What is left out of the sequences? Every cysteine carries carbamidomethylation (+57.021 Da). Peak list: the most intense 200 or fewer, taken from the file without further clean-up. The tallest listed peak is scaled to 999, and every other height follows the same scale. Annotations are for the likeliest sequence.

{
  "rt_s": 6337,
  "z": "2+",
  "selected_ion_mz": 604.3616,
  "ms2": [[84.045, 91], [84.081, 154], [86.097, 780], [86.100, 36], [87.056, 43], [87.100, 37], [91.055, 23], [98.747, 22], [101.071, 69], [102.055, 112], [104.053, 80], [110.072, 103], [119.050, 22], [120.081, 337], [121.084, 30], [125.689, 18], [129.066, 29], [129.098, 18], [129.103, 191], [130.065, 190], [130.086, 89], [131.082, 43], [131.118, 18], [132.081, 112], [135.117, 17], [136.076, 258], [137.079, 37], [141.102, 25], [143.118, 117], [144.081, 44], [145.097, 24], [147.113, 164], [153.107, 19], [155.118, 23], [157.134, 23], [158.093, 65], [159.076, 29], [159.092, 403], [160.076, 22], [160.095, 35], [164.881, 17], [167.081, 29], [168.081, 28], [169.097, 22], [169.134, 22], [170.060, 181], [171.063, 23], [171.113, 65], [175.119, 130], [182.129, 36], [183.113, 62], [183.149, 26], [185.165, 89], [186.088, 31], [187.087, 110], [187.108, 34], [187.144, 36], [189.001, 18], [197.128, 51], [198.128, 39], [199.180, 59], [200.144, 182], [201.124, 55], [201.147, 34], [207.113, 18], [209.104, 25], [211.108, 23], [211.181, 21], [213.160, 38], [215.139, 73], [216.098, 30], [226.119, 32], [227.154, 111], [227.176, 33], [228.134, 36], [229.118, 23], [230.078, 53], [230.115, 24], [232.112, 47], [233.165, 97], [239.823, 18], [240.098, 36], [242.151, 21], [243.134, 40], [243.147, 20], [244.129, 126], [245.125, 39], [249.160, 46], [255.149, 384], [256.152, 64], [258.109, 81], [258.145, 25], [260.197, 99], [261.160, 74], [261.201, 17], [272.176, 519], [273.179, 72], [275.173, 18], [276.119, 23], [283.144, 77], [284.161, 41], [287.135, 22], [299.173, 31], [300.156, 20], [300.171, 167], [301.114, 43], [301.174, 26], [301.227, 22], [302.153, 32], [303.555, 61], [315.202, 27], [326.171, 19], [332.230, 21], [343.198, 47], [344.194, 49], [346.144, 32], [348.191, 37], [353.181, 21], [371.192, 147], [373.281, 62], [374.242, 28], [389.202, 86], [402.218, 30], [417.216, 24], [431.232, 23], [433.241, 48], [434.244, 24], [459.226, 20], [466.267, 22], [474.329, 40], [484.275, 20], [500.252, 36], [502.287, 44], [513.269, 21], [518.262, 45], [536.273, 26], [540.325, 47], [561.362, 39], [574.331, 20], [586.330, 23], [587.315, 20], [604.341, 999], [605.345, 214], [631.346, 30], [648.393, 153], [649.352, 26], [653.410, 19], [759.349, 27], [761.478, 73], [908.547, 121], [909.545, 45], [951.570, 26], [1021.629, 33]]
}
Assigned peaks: {"84.081": "K-NH3 immonium", "86.097": "L/I immonium", "87.100": "L/I immonium iso1", "120.081": "F immonium", "121.084": "F immonium iso1", "129.103": "y1-H2O", "130.086": "y1-NH3", "147.113": "y1", "159.092": "W immonium", "160.095": "W immonium iso1", "258.109": "internal SST-H2O", "260.197": "y2", "261.201": "y2 iso1", "272.176": "a2", "273.179": "a2 iso1", "276.119": "internal SST", "300.171": "b2", "301.174": "b2 iso1", "348.191": "internal FIS", "373.281": "y3", "374.242": "internal LFI", "389.202": "internal ISST", "474.329": "y4", "561.362": "y5", "648.393": "y6", "761.478": "y7", "908.547": "y8", "909.545": "y8 iso1", "1021.629": "y9"}
Leading candidate: WLFISSTLIK
ID confidence: 90%
Molecular formula: C60H94N12O14
Explained intensity: 35%
Precursor neutral mass: 1206.709 Da

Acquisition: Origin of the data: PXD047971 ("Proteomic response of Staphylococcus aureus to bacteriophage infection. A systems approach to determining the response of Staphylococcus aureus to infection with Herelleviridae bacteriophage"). The sample originates from Staphylococcus aureus. Recorded for this sample: strain: SA191REV (sequence type 239); material: cells; medium: LB. Digest: trypsin. The mass spectrometer used for acquisition was Q Exactive HF.